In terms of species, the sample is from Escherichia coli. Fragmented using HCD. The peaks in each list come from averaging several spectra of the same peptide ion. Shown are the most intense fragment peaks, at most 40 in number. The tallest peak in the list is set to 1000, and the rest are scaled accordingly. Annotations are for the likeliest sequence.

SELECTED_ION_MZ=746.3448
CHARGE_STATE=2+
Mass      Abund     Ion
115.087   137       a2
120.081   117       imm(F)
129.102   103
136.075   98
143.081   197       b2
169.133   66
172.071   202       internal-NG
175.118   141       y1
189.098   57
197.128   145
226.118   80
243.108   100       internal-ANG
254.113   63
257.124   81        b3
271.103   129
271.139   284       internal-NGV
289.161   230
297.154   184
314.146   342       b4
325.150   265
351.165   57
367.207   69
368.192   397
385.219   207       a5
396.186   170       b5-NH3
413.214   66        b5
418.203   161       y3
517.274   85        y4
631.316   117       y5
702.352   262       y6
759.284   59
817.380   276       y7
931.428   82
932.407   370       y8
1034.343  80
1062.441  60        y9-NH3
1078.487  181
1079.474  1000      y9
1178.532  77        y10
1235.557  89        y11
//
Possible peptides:
  AANGVFDDANVQN[Deamidated]R, probability 0.95
Mods: deamidation on N13
Formula: C61H94N20O24
Intensity explained: 66%
Backbone bonds with an ion: 11 of 13
Source protein: Metal-binding protein ZinT (zinT, P76344)
Location: 40-53
Order taken from the database: Q12-N13